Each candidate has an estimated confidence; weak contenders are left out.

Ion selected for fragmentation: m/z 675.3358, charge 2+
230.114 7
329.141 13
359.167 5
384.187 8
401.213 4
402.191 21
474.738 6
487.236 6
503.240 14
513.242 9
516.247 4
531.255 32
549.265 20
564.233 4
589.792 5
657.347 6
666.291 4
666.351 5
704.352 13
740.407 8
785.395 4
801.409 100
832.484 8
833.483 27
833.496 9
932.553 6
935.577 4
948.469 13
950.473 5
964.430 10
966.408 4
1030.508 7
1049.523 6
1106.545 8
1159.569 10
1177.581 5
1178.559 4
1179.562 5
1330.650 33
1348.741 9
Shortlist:
1. TAAGTFPSIAERE (0.99)
Modifications: none | Formula: C58H92N16O21 | Theoretical neutral mass: 1348.6623 Da | Intensity explained: 53% | Bonds covered: 6 of 12 | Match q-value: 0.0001 | Measured neutral mass: 1348.657 Da | Cleavage: one end was not made by the enzyme | Residues whose order the peaks leave open: T1-A2, S8-E13
Explained peaks: 230.114 int AGT; 384.187 b5-H2O+; 401.213 y7++; 402.191 b5+; 474.738 y8++; 531.255 b6-H2O+; 549.265 b6+; 704.352 y6+; 801.409 y7+; 948.469 y8+; 1049.523 y9+; 1106.545 y10+; 1159.569 y11-H2O+; 1177.581 y11+

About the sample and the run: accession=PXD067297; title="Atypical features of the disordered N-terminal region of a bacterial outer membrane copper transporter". The origin of the sample is Caulobacter vibrioides NA1000. Recorded for this sample: strain: NA1000; medium: PYE. Proteolysis: trypsin. The instrument in this experiment was timsTOF Pro.